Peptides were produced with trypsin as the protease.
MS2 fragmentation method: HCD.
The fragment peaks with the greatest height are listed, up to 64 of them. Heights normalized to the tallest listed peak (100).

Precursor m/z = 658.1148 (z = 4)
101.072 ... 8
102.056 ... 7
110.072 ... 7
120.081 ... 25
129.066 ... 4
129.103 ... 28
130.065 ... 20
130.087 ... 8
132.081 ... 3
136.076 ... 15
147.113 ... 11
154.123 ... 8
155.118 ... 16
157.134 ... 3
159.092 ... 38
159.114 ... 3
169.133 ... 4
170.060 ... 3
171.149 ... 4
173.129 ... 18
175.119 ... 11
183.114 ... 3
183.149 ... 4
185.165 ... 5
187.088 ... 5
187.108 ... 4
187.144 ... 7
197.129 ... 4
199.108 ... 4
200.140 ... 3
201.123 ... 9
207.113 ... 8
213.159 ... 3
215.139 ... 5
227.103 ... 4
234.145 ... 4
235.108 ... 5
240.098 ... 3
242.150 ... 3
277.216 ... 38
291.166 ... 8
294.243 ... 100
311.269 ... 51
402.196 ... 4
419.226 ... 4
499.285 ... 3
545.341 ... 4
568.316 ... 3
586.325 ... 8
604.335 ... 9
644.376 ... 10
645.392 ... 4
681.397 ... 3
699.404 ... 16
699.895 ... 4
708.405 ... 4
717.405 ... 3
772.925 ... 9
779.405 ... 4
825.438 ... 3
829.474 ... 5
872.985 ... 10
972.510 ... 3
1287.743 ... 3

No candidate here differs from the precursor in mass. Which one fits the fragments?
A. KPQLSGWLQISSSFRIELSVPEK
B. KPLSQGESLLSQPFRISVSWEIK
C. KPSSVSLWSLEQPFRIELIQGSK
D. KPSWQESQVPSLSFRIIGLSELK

C
b and y ions matched: 2 for A, 1 for B, 15 for C and 1 for D.

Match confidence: 99%
Peak identities: 147.11 = y1, 234.15 = y2, 291.17 = y3, 419.23 = y4, 645.39 = y6, 1287.74 = y11, 644.38 = y11^2, 708.41 = y12^2, 772.93 = y13^2, 829.47 = y14^2, 872.99 = y15^2, 499.29 = b5, 586.33 = b6, 699.40 = b7, 972.51 = b9, 129.10 = y1-H2O, 130.09 = y1-NH3, 402.20 = y4-NH3, 699.90 = y12-NH3^2, 568.32 = b6-H2O, 681.40 = b7-H2O, 101.07 = imm. Q, 102.06 = imm. E, 120.08 = imm. F, 159.09 = imm. W